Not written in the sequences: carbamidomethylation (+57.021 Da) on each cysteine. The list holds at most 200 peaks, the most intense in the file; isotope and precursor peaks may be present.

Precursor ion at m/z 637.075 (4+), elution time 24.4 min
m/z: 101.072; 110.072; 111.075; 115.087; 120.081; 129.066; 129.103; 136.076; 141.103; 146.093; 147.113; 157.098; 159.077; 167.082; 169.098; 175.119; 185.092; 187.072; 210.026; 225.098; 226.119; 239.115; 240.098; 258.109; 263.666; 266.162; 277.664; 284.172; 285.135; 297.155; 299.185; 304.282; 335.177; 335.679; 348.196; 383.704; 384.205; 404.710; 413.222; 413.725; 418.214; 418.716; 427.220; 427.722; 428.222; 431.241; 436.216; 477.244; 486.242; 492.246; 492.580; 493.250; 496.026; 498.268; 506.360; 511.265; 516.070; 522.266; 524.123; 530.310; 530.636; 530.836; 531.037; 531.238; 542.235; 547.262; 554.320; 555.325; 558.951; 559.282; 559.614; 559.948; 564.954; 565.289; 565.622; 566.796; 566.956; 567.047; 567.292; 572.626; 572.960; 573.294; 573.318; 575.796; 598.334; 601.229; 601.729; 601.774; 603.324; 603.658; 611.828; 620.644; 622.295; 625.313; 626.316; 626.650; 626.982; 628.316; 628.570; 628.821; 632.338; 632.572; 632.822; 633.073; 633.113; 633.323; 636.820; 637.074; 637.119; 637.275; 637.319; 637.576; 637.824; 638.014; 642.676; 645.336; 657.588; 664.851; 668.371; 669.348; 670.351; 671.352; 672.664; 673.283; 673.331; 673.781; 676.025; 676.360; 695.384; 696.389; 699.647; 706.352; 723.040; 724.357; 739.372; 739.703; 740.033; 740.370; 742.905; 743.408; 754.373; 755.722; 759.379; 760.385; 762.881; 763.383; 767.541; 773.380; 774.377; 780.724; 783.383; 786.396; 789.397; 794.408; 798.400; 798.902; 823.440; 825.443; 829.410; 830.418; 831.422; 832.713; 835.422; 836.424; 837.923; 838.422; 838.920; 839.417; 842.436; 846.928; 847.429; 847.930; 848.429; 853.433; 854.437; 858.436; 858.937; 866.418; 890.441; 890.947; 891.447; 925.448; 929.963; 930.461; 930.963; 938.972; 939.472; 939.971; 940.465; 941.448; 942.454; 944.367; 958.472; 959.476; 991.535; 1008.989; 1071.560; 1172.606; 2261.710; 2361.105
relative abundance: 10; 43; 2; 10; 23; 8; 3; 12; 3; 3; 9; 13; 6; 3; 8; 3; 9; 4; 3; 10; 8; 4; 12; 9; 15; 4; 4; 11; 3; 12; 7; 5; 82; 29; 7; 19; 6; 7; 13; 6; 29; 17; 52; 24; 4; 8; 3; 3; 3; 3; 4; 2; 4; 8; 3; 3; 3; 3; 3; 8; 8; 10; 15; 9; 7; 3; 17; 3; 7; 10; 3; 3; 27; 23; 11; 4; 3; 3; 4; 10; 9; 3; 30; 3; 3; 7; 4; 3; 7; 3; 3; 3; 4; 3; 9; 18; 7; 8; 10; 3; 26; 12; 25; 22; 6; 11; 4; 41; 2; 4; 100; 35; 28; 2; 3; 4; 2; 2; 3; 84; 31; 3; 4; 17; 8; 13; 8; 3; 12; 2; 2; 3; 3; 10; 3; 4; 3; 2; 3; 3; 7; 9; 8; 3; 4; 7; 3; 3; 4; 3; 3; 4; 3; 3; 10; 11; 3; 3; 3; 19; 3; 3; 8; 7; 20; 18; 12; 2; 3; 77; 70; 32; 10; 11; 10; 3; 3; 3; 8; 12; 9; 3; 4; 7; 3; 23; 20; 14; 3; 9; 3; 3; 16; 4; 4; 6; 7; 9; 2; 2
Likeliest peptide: IRFHDPSPAQSHTLQANDVFHK
Estimated confidence: secure, 99%
Other candidates: none found
Mods: none
Molecular formula: C113H169N35O33
Monoisotopic mass: 2544.2622 Da
Cleavages seen: 16 of 21
Source protein: Neuroepithelial cell-transforming gene 1 protein (NET1, Q7Z628)
Location: 468-489
Species: Homo sapiens
Neutral mass: 2544.271 Da
Order not shown by the fragments: I1-H4, Q10-H12
Fragment assignments: 101.072 Imm-Q, 110.072 Imm-H, 111.075 Imm-H M+1, 120.081 Imm-F, 129.103 y1-H2O, 141.103 int PA-CO, 147.113 y1, 157.098 int PS-CO, 167.082 int PS-H2O, 169.098 int PA, 185.092 int PS, 225.098 int SH, 239.115 int HT, 266.162 y2-H2O, 277.664 b4++, 284.172 y2, 285.135 int FH, 297.155 int PAQ, 335.177 b5++, 335.679 b5++ M+1, 383.704 b6++, 384.205 int VFH, 418.214 b7-H2O++, 418.716 b7-H2O++ M+1, 427.220 b7++, 427.722 b7++ M+1, 428.222 b7++ M+2, 431.241 y3, 492.246 b13+++, 492.580 b13+++ M+1, 511.265 b9++, 530.310 y4, 554.320 b4, 555.325 b4 M+1, 564.954 y15+++, 565.289 y15+++ M+1, 565.622 y15+++ M+2, 572.626 b15+++, 572.960 b15+++ M+1, 573.294 b15+++ M+2, 622.295 int PAQSHT, 626.316 y17+++, 626.650 y17+++ M+1, 626.982 y17+++ M+2, 628.316 y5-NH3, 632.572 precursor-H2O++++, 632.822 precursor-NH3++++, 633.073 precursor-NH3++++ M+1, 633.323 precursor-NH3++++ M+2, 637.074 precursor++++, 637.319 precursor++++ M+1, 637.576 precursor++++ M+2, 637.824 precursor++++ M+3, 645.336 y5, 669.348 b5, 670.351 b5 M+1, 671.352 b5 M+2, 672.664 b18+++, 754.373 y13-NH3++, 759.379 y6, 760.385 y6 M+1, 762.881 y13++, 763.383 y13++ M+1, 789.397 y14-H2O++, 794.408 b14++, 798.400 y14++, 798.902 y14++ M+1, 825.443 a7, 830.418 y7, 831.422 y7 M+1, 835.422 b7-H2O, 836.424 b7-H2O M+1, 837.923 y15-H2O++, 838.422 y15-H2O++ M+1, 838.920 y15-H2O++ M+2, 839.417 y15-H2O++ M+3, 846.928 y15++, 847.429 y15++ M+1, 847.930 y15++ M+2, 848.429 y15++ M+3, 853.433 b7, 854.437 b7 M+1, 858.436 b15++, 858.937 b15++ M+1, 890.441 y16++, 890.947 y16++ M+1, 891.447 y16++ M+2, 929.963 y17-H2O++, 930.461 y17-NH3++, 930.963 y17-NH3++ M+1, 938.972 y17++, 939.472 y17++ M+1, 939.971 y17++ M+2, 940.465 y17++ M+3, 941.448 y8-NH3, 942.454 y8-NH3 M+1, 958.472 y8, 959.476 y8 M+1, 1071.560 y9, 1172.606 y10

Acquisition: Sample source (organism): Homo sapiens. Recorded for this sample: strain: U2OS; material: cells; method: Q Exactive HF; fraction: F5. The peptides come from proteins digested with trypsin. The peptide ions were fragmented by HCD.